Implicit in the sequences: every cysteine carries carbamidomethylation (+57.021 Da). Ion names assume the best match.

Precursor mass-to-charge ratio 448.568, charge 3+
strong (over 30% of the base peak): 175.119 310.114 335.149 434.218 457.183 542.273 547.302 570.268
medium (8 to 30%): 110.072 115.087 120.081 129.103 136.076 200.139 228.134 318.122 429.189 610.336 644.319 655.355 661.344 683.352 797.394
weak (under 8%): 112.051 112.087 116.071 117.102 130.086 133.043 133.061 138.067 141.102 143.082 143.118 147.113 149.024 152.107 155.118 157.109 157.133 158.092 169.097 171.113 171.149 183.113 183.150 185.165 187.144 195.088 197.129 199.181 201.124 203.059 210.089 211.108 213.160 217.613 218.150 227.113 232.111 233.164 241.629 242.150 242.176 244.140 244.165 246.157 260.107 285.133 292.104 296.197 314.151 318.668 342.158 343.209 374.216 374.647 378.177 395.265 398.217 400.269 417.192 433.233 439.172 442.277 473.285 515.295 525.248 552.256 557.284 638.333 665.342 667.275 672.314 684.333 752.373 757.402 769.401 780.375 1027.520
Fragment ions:
imm. H 110.072
imm. R-NH3 112.087
imm. F 120.081
imm. C(cam) 133.043
y1-H2O 157.109
y1-NH3 158.092
y1 175.119
int LV-CO 185.165
int GH 195.088
int LN-CO 200.139
int LV 213.160
y3++ 217.613
int LN 228.134
int VC-CO 232.111
int VC 260.107
int HF 285.133
b3-H2O 292.104
b3 310.114
y2-NH3 318.122
y2 335.149
int GHF 342.158
int HFI 398.217
y3-NH3 417.192
a4 429.189
y3 434.218
b4-H2O 439.172
b4 457.183
a5 542.273
y4 547.302
b5-H2O 552.256
b5 570.268
y5-NH3 644.319
a6 655.355
y5 661.344
b6-H2O 665.342
b6 683.352
y6-NH3 757.402
a7 769.401
b7-NH3 780.375
b7 797.394
What it could be:
1. DGHFILNLVCR: 99%
Formula: C59H94N18O16S
Theoretical neutral mass: 1342.6816 Da
Observed mass: 1342.682 Da

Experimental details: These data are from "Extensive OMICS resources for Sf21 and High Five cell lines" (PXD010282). The study's record names Spodoptera frugiperda and Trichoplusia ni. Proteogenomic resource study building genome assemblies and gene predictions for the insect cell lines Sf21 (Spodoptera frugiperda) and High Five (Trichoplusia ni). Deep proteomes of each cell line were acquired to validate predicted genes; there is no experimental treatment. Sample conditions: strain: Sf21; material: cells; extract: tryptic peptides, high pH reversed-phase prefractionated; method: MaxQuant Andromeda peak list, HCD FTMS. Proteins were digested with trypsin. Note that fragments of known charge are reported as if singly charged.